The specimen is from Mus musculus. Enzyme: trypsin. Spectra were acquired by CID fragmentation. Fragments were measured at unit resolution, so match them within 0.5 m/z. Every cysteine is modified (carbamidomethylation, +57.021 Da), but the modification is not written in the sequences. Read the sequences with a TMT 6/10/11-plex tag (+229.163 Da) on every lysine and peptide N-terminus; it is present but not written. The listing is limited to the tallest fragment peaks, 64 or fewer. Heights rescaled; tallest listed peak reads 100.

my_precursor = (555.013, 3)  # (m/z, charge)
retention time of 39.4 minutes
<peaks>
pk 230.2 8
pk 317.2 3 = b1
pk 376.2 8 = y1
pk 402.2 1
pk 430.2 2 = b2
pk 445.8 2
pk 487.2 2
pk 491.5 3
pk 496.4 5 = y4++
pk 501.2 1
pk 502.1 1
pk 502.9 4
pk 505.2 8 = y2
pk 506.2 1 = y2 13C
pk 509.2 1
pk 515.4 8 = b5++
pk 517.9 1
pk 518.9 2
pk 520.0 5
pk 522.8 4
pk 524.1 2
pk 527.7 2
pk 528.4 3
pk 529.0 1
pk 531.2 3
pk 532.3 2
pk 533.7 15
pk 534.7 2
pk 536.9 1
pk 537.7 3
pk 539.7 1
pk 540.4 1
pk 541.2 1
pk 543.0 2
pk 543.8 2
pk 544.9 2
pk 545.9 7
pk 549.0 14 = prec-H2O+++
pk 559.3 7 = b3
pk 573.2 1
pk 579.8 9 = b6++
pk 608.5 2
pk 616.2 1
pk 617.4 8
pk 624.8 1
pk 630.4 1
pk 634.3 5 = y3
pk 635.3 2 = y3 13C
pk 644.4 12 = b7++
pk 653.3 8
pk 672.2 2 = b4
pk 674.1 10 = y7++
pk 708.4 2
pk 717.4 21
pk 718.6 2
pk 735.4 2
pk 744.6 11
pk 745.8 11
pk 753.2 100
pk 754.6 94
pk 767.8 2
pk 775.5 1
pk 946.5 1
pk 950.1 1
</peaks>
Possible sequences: {"SLEIKEEK": "99%"}
Modified residues: only the fixed ones | Calculated monoisotopic mass: 1662.0172 Da | Matched intensity: 21% | Bond coverage: 7 of 7 | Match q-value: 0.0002 | Protein: Girdin (Ccdc88a, Q5SNZ0) | Residues: 968-975 | Taxon: Mus musculus | Measured neutral mass: 1662.017 Da